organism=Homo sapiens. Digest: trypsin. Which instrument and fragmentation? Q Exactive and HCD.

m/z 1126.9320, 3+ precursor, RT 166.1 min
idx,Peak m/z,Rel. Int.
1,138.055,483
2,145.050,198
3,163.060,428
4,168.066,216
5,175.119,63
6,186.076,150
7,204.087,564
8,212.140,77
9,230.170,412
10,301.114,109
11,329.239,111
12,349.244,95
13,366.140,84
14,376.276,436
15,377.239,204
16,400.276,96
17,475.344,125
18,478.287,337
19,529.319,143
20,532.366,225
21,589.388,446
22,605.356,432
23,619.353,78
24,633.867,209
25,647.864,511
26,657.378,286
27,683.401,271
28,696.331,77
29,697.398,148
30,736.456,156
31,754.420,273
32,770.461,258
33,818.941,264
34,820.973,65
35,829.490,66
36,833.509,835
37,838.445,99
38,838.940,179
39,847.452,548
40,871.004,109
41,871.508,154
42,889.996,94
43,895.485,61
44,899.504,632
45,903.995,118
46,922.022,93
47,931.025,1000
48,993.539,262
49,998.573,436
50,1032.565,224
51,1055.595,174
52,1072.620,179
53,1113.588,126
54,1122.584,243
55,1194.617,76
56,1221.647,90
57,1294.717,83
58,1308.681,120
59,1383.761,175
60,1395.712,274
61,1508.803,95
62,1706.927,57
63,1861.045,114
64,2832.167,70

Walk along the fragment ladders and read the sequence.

Charge 3+ and m/z 1126.9320 put the neutral mass of the precursor at 3377.774 Da.

Take water plus a proton (19.018) as the start and read the y series from the C-terminus:
y1 376.276: +357.258 = K(+229.16)
y2 475.344: +99.068 = V
y3 532.366: +57.022 = G
y4 589.388: +57.022 = G
y5 736.456: +147.068 = F
y6 833.509: +97.053 = P
y7 993.539: +160.030 = C(+57.02)
y8 1122.584: +129.045 = E
y9 1221.647: +99.063 = V
y10 1308.681: +87.034 = S
y11 1395.712: +87.031 = S
y12 1508.803: +113.091 = L/I
Intact peptide (MH+) less the final y ion: 1869.98 = a stretch of undetermined residues

b ladder (N-terminus first), start = proton (1.007):
b1 329.239: +328.232 = V with the terminal +229.16
b2 400.276: +71.037 = A
b3 529.319: +129.043 = E
b4 657.378: +128.059 = Q
b5 770.461: +113.083 = L/I
b6 899.504: +129.043 = E
b7 998.573: +99.069 = V
b8 1055.595: +57.022 = G

The complement of y 1508.803 lies 815.39 from b 1055.595: a stretch of undetermined residues

Sequence with mass gaps: [+229.1629]-VAEQLEVG(815.39 Da)LSSVEC[+57.0215]PFGGVK[+229.1629]. Mass does not tell L from I, so L stands for either.

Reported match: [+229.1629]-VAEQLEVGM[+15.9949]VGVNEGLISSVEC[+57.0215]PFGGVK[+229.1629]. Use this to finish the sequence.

815.39: M[+15.9949]VGVNEGL, 815.385 by calculation
Its calculated mass is 3377.762 Da, and the precursor gives 3377.774.

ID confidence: very high
Labelled peaks: 230.170 (tag ion); 301.114 (NEG internal); 329.239 (b1); 376.276 (y1); 400.276 (b2); 475.344 (y2); 529.319 (b3); 532.366 (y3); 589.388 (y4); 657.378 (b4); 736.456 (y5); 770.461 (b5); 833.509 (y6); 871.508 (a6); 899.504 (b6); 993.539 (y7); 998.573 (b7); 1055.595 (b8); 1122.584 (y8); 1221.647 (y9); 1294.717 (b11-CH4SO); 1308.681 (y10); 1395.712 (y11); 1508.803 (y12)